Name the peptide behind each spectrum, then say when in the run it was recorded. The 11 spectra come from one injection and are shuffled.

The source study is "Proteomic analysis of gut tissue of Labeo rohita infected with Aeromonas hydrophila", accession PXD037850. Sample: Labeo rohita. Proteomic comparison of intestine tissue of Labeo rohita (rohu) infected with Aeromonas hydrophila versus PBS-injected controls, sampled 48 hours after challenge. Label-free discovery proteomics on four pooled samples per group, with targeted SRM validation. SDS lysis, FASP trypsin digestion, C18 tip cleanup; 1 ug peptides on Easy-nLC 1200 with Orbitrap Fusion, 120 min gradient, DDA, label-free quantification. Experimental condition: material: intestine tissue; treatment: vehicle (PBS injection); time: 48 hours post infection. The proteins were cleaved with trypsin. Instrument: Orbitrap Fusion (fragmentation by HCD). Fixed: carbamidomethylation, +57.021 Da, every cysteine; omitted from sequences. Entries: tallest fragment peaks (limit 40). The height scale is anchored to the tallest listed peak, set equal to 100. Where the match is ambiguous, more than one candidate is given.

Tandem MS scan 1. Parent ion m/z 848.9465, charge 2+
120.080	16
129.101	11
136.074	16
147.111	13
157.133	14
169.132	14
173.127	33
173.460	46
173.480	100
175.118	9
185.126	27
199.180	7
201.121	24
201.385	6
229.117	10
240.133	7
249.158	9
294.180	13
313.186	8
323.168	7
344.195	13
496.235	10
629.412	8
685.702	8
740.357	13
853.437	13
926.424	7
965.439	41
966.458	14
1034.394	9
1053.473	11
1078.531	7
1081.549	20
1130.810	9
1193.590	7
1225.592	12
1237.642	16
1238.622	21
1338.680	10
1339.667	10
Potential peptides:
1) IASSTGVDILLMDSFK 0.99
Peak labels: {"imm(F)": 120.080, "y1-H2O": 129.101, "y1": 147.111, "a2": 157.133, "b2": 185.126, "y2": 294.180, "y4": 496.235, "y6": 740.357, "y7": 853.437, "y9": 1081.549, "y11": 1237.642, "y12": 1338.680}
Eluted at 92.8 min

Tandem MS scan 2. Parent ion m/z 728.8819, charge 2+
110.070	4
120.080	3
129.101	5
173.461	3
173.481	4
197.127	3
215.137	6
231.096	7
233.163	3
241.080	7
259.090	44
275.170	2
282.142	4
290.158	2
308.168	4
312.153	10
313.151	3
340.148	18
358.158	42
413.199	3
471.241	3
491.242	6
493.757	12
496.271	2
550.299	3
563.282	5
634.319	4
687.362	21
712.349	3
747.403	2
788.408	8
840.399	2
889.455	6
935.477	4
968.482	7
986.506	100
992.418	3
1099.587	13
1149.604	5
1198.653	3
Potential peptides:
1) EEVLPTTPVSEQK 0.99
Peak labels: {"y1-H2O": 129.101, "int PV": 197.127, "a2": 231.096, "b2-H2O": 241.080, "b2": 259.090, "y2": 275.170, "b3-H2O": 340.148, "b3": 358.158, "int PVSE": 413.199, "b4": 471.241, "y4": 491.242, "y9 2+": 493.757, "int PTTPV": 496.271, "y10 2+": 550.299, "y6": 687.362, "y7": 788.408, "y8": 889.455, "y9": 986.506, "y10": 1099.587, "y11": 1198.653}
Eluted at 49.8 min

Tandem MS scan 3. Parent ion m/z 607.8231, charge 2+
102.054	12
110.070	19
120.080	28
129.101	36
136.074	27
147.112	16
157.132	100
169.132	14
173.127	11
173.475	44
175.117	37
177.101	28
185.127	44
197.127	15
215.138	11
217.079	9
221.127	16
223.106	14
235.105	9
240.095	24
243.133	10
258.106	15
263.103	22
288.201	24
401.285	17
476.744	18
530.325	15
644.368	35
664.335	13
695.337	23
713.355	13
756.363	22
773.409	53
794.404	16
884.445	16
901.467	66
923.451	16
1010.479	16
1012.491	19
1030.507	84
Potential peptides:
1) ALEQENELLR 0.99
Peak labels: {"imm(E)": 102.054, "a2": 157.132, "y1": 175.117, "b2": 185.127, "int LE-CO": 215.138, "int EQ-H2O": 240.095, "int LE": 243.133, "int EQ": 258.106, "y2": 288.201, "y3": 401.285, "y4": 530.325, "y5": 644.368, "y6": 773.409, "y7-NH3": 884.445, "y7": 901.467, "y8-H2O": 1012.491, "y8": 1030.507}
Eluted at 49.6 min

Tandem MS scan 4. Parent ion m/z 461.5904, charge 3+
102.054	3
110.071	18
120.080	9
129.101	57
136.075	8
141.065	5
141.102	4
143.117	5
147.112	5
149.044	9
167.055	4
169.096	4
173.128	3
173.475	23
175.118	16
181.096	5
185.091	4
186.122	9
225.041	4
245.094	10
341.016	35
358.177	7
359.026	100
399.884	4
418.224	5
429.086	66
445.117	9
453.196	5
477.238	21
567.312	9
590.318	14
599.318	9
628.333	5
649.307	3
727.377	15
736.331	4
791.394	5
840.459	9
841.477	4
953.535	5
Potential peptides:
1) GKPM(ox)IIHLGGTSR 0.99
Peak labels: {"imm(H)": 110.071, "b2-NH3": 169.096, "y1": 175.118, "b2": 186.122, "int PM(ox)I": 358.177, "y11 3+": 399.884, "y5": 477.238, "y6": 590.318, "y11 2+": 599.318, "y7": 727.377, "y8": 840.459, "y9": 953.535}
Eluted at 28.8 min

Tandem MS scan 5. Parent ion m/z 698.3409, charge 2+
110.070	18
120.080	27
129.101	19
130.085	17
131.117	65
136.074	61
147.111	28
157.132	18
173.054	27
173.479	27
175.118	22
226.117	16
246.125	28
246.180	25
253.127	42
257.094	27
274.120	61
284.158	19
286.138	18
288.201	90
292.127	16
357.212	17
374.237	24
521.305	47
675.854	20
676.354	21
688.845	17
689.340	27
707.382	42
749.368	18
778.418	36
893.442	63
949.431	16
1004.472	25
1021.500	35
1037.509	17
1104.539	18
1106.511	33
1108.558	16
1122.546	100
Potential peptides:
1) LCTQDAWFQVK 0.99
Peak labels: {"imm(F)": 120.080, "y1-H2O": 129.101, "y1-NH3": 130.085, "y1": 147.111, "a2": 246.125, "y2": 246.180, "b2": 274.120, "y3-NH3": 357.212, "y3": 374.237, "y4": 521.305, "y5": 707.382, "y6": 778.418, "y7": 893.442, "y8-NH3": 1004.472, "y8": 1021.500, "y9-H2O": 1104.539, "y9": 1122.546}
Eluted at 67.3 min

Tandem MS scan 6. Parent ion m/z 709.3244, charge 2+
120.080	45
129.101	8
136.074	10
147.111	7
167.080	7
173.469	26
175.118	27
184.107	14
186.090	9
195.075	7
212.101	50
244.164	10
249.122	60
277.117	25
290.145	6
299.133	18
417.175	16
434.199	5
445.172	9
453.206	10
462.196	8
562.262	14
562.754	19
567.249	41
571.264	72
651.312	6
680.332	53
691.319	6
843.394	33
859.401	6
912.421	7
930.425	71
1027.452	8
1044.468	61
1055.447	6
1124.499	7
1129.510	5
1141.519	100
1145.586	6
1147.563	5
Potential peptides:
1) FEPNSYINYDR 0.99
Peak labels: {"imm(F)": 120.080, "imm(Y)": 136.074, "y1": 175.118, "int PN-CO": 184.107, "int PN": 212.101, "a2": 249.122, "b2": 277.117, "y2": 290.145, "int PNS": 299.133, "y3": 453.206, "int PNSY": 462.196, "y9-H2O 2+": 562.262, "y9-NH3 2+": 562.754, "y4": 567.249, "y9 2+": 571.264, "y5": 680.332, "y6": 843.394, "y7-H2O": 912.421, "y7": 930.425, "y8": 1044.468, "y9-NH3": 1124.499, "y9": 1141.519}
Eluted at 57.2 min

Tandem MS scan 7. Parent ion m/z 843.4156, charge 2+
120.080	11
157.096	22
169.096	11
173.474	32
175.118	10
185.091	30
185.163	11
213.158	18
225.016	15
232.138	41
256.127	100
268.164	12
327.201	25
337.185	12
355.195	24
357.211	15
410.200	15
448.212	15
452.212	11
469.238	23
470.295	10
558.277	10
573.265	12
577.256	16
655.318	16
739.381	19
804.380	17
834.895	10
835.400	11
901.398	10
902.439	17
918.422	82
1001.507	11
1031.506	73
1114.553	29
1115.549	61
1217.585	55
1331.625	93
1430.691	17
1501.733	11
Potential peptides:
1) SPAVNWINNLETDGR 0.99
Peak labels: {"a2": 157.096, "int PA": 169.096, "y1": 175.118, "b2": 185.091, "y2": 232.138, "b3": 256.127, "int PAV": 268.164, "a4": 327.201, "b4-H2O": 337.185, "b4": 355.195, "y4": 448.212, "b5-NH3": 452.212, "b5": 469.238, "y5": 577.256, "b6": 655.318, "y7": 804.380, "p-NH3 2+": 834.895, "p-NH3 2+ 13C": 835.400, "y8-NH3": 901.398, "y8": 918.422, "y9": 1031.506, "y10": 1217.585, "y11": 1331.625, "y12": 1430.691, "y13": 1501.733}
Eluted at 74.7 min

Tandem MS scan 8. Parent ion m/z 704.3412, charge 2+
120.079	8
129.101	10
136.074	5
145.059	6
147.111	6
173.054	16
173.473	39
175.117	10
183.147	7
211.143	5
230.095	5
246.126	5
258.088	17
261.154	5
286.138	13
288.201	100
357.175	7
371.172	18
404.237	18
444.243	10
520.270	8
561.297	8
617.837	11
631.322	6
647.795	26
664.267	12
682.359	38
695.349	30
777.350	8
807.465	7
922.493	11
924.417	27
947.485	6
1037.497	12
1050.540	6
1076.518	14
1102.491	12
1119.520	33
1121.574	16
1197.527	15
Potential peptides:
1) LPCIFICENNK 0.99
Peak labels: {"imm(F)": 120.079, "y1-H2O": 129.101, "y1": 147.111, "a2": 183.147, "b2": 211.143, "y2": 261.154, "b3": 371.172, "b5": 631.322, "y10 2+": 647.795, "y5": 664.267, "y6": 777.350, "y7": 924.417, "y8": 1037.497, "y9": 1197.527}
Eluted at 67.7 min

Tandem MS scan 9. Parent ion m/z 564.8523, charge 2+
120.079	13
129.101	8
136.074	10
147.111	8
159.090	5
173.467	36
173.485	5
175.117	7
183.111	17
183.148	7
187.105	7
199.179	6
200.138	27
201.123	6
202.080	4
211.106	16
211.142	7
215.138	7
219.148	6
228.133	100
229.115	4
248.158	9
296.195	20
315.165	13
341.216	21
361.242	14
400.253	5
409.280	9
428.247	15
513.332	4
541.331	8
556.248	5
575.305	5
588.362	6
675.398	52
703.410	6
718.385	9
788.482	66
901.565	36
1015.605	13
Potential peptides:
1) LNILSNILTK 0.99
Peak labels: {"y1-H2O": 129.101, "y1": 147.111, "int LS-H2O": 183.111, "a2": 200.138, "int LS": 201.123, "int SN": 202.080, "b2-NH3": 211.106, "int LT": 215.138, "b2": 228.133, "y2": 248.158, "int LSN": 315.165, "b3": 341.216, "y3": 361.242, "int NILS": 428.247, "a5": 513.332, "b5": 541.331, "y5": 588.362, "y6": 675.398, "y7": 788.482, "y8": 901.565, "y9": 1015.605}
Eluted at 79.1 min

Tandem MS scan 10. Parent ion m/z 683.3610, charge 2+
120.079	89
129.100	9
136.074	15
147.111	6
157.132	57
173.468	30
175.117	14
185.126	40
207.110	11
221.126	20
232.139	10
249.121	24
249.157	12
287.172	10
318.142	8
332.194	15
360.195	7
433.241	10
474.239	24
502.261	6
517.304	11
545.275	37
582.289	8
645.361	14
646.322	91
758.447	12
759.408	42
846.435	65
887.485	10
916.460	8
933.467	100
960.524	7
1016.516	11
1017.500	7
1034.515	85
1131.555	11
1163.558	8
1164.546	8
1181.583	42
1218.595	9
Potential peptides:
1) ALFTSSLTANQGR 0.99
Peak labels: {"imm(F)": 120.079, "a2": 157.132, "y1": 175.117, "b2": 185.126, "int FT-CO": 221.126, "y2": 232.139, "int FT": 249.121, "b3": 332.194, "y3": 360.195, "b4": 433.241, "y4": 474.239, "b5-H2O": 502.261, "y5": 545.275, "y11-H2O 2+": 582.289, "y6": 646.322, "y7": 759.408, "y8": 846.435, "y9": 933.467, "y10": 1034.515, "y11-NH3": 1164.546, "y11": 1181.583}
Eluted at 56.3 min

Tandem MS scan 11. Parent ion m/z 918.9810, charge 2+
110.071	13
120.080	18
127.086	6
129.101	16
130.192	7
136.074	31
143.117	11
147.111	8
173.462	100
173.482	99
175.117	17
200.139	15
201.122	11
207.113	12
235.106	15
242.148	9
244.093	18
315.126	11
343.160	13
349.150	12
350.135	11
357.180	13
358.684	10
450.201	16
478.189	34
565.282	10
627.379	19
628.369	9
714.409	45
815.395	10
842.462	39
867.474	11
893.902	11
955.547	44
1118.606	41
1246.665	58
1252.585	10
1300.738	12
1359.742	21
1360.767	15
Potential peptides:
1) YANEIQYLQSPEILR 0.99
Peak labels: {"imm(Y)": 136.074, "y1": 175.117, "a2": 207.113, "b2": 235.106, "int IQ": 242.148, "int NE": 244.093, "int ANE": 315.126, "b3": 349.150, "b4": 478.189, "y5": 627.379, "y6": 714.409, "y7": 842.462, "y8": 955.547, "y9": 1118.606, "y10": 1246.665, "y11": 1359.742}
Eluted at 77.2 min